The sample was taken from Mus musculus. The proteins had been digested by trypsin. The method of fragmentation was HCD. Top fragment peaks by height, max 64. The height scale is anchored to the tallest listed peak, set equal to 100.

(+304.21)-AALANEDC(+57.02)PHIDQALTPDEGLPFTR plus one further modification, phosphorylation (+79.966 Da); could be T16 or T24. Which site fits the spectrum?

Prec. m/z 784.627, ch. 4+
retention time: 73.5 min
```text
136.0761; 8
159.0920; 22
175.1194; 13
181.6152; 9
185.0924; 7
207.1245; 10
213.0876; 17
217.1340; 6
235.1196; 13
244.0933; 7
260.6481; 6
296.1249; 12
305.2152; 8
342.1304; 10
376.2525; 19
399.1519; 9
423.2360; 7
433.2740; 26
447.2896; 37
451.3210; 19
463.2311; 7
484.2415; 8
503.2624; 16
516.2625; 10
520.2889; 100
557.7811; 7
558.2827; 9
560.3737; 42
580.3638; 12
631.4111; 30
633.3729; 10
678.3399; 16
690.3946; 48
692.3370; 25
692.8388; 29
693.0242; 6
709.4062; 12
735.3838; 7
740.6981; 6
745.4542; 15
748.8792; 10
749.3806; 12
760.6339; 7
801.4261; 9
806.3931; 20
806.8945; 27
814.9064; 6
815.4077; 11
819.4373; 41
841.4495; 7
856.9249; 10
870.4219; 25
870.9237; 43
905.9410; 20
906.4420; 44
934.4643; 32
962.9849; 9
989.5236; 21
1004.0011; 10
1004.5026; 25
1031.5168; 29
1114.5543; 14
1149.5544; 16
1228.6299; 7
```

Evidence: y4 at 520.2889, y6 at 690.3946 and y7 at 819.4373. Fits T16. Does not fit T24. The modified residue is T16: (+304.21)-AALANEDC(+57.02)PHIDQALT(+79.97)PDEGLPFTR.

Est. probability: 99%
Assigned peaks:
175.12	y1
185.09	internal-PD-CO
207.12	internal-PH-CO
213.09	internal-PD
235.12	internal-PH
244.09	internal-NE
260.65	y4++
305.22	whole tag
342.13	internal-PDE
376.25	b1
399.15	internal-PDEG
423.24	y3
447.29	b2
463.23	internal-PHID
503.26	y4-NH3
516.26	y9++
520.29	y4
557.78	y10-H3PO4++
558.28	y10-H3PO4++ M+1
560.37	b3
631.41	b4
633.37	y5
690.39	y6
692.34	b10++
692.84	b10++ M+1
745.45	b5
748.88	b11++
749.38	b11++ M+1
801.43	y7-H2O
806.39	b12++
806.89	b12++ M+1
819.44	y7
870.42	b13++
870.92	b13++ M+1
905.94	b14++
934.46	y8
989.52	b7
1004.00	b16-H3PO4++
1031.52	y9
1114.55	y10-H3PO4
1149.55	b8